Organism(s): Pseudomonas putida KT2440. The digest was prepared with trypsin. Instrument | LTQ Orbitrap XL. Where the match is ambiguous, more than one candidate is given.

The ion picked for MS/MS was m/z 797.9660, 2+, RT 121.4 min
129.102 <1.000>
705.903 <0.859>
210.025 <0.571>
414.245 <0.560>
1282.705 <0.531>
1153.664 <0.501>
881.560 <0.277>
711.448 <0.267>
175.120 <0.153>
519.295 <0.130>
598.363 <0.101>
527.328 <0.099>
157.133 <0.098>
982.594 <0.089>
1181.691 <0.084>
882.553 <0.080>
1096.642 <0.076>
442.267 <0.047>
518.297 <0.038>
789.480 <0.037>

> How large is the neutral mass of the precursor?
Computed: 1593.917 Da. Method: (m/z − 1.00728) × 2.

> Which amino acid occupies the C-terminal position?
It is arginine (R).

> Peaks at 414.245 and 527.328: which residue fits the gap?
The gap equals 113.083 and corresponds to leucine or isoleucine (L/I), which has a residue mass of 113.084.

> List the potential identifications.
AIKEGNTGILALPAAR, very strong

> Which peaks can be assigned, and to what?
m/z 157.133: a2
m/z 175.120: y1
m/z 414.245: y4
m/z 442.267: b4
m/z 527.328: y5
m/z 598.363: y6
m/z 705.903: y14++
m/z 711.448: y7
m/z 881.560: y9
m/z 982.594: y10
m/z 1096.642: y11
m/z 1153.664: y12
m/z 1181.691: b12
m/z 1282.705: y13

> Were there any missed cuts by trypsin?
The number of missed sites is 1: after K3.

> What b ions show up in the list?
b4 and b12.